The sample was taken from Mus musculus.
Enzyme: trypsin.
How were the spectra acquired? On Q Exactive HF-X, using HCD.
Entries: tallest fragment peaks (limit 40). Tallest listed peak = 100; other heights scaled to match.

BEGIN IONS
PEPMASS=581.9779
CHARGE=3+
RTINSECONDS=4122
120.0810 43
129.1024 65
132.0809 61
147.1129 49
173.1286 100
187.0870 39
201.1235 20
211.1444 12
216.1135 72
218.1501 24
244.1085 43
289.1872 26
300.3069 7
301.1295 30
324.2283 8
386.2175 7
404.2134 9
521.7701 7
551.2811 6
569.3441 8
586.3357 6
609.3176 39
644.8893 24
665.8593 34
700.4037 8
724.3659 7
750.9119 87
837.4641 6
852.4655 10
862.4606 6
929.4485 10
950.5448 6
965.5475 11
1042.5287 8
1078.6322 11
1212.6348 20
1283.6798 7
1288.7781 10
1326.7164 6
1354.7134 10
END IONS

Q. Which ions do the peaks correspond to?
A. 120.08 F immonium; 129.10 y1-H2O; 147.11 y1; 201.12 y2-NH3; 216.11 a2; 218.15 y2; 244.11 b2; 289.19 y3; 301.13 b3; 404.21 y4; 551.28 y5; 609.32 y11(2+); 665.86 y12(2+); 750.91 y14(2+)

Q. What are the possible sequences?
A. GWGLLGPRNELFDAAK
How sure: 0.99

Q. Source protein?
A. ATP-dependent RNA helicase DHX30 (Dhx30, Q99PU8), residues 146 to 161 (shared; other genes: 1).

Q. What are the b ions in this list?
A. b2 and b3.

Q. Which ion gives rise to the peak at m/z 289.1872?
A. The ion at m/z 289.1872 is y3, corresponding to the last 3 residues (AAK), charge 1+.